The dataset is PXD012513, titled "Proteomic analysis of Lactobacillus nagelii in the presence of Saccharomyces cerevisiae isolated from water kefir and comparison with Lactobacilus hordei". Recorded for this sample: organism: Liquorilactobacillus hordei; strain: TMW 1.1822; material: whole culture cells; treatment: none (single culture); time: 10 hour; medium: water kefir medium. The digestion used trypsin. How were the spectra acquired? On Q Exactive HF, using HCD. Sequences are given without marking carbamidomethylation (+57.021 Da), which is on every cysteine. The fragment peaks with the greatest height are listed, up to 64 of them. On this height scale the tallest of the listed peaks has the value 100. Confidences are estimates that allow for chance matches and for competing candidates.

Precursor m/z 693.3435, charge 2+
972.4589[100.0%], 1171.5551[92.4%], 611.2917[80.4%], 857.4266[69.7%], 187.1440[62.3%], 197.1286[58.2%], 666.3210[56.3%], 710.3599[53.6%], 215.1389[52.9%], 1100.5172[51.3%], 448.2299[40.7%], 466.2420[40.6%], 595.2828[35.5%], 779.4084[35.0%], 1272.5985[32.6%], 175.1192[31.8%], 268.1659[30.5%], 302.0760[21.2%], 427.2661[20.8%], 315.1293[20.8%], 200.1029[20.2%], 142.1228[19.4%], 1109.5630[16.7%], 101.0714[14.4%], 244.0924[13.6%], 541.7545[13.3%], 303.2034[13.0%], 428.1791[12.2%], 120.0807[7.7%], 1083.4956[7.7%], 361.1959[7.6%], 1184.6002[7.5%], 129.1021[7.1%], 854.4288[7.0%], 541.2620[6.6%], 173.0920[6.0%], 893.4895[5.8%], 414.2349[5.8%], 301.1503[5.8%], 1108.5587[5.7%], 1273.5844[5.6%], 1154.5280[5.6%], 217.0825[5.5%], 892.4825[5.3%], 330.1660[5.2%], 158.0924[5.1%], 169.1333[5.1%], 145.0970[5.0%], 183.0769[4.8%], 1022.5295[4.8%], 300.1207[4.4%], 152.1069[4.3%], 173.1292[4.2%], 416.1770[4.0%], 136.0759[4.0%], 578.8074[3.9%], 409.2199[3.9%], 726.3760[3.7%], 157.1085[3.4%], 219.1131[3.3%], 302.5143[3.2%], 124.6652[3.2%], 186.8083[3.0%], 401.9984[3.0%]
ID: ITAQDFVYSWR (confident, 99%)
Calculated monoisotopic mass: 1384.6776 Da
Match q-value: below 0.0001
Protein: Peptide ABC transporter substrate-binding protein (BSQ49_02080, A0A3S6QMC4)
Species: Liquorilactobacillus hordei
Stretches of unproven order: none
Annotation:
101.0714	immonium Q
120.0807	immonium F
136.0759	immonium Y
145.0970	int(TA-CO)
157.1085	y1-H2O
158.0924	y1-NH3
173.0920	int(TA)
175.1192	y1
187.1440	a2
197.1286	b2-H2O
200.1029	int(AQ)
215.1389	b2
244.0924	int(QD)
268.1659	b3-H2O
301.1503	int(TAQ)
315.1293	int(AQD)
361.1959	y2
414.2349	b4
416.1770	int(TAQD)
448.2299	y3
541.7545	y8-H2O++
611.2917	y4
710.3599	y5
857.4266	y6
972.4589	y7
1083.4956	y8-NH3
1100.5172	y8
1154.5280	y9-NH3
1171.5551	y9
1272.5985	y10